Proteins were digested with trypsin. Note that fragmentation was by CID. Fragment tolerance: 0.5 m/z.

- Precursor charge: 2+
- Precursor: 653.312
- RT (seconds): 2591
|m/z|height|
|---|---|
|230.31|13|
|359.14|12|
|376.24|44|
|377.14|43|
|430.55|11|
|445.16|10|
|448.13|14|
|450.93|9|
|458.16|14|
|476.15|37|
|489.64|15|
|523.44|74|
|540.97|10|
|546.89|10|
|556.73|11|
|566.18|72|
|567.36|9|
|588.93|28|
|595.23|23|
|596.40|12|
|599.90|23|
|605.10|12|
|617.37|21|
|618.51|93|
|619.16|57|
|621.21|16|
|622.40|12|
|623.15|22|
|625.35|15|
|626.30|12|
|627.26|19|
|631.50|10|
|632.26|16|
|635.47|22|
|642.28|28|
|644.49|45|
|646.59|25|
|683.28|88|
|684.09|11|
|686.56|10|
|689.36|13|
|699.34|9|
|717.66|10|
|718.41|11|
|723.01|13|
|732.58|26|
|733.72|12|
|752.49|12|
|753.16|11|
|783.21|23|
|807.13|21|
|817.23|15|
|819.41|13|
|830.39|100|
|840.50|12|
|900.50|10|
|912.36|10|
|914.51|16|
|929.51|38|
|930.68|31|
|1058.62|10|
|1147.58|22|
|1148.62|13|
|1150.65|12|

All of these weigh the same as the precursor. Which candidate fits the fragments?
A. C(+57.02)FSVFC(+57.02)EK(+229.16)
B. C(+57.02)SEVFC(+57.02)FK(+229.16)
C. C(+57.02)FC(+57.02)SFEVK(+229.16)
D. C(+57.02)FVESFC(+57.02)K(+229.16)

B.

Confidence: 99%
Annotation:
y1	376.24
y2	523.44
y3	683.28
y4	830.39
y5	929.51
y6	1058.62
b4	476.15
b5	623.15
b6	783.21
b4-H2O	458.16
a4	448.13
a5	595.23
b3-H2O or y1-NH3	359.14
b7-H2O or y5-NH3	912.36
precursor-H2O^2	644.49
y3 isotope	684.09